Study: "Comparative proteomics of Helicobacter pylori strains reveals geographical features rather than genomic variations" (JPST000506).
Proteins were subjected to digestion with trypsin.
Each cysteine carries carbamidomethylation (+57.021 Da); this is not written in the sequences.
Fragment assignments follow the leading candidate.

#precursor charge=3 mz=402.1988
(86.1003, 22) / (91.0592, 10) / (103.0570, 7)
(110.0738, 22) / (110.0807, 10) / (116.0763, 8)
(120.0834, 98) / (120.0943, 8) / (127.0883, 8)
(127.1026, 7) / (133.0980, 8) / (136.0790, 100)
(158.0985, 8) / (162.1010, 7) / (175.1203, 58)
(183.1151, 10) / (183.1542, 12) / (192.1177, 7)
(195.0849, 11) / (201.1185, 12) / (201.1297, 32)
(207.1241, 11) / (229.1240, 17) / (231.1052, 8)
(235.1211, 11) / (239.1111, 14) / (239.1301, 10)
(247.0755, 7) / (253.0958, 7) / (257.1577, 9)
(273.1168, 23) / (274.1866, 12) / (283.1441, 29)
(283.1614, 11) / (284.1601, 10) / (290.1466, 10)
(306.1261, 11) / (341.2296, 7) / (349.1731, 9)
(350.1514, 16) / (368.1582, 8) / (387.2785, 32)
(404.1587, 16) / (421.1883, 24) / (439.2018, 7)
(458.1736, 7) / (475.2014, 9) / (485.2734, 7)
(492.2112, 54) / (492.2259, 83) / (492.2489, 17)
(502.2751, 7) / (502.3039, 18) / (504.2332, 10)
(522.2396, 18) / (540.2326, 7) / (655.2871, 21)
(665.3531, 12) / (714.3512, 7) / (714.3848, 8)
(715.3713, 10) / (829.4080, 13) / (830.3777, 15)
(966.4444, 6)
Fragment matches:
110.07 immonium H
175.12 y1
239.11 b2
257.16 y2-NH3
274.19 y2
350.15 b3-H2O
368.16 b3
387.28 y3
421.19 b4-H2O
439.20 b4
485.27 y4-NH3
502.30 y4
522.24 b5-H2O
540.23 b5
665.35 y5
Peptide candidates:
1) HTEATYDLVR (0.99)
PTMs: none; Monoisotopic mass: 1203.5884 Da; Precursor error: -11.5 ppm; Bond coverage: 8 of 9; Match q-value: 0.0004; From protein: UDP-N-acetylglucosamine 1-carboxyvinyltransferase (murA, P56189); Protein's organism: Helicobacter pylori; Neutral mass: 1203.575 Da; Order not shown by the fragments: H1-T2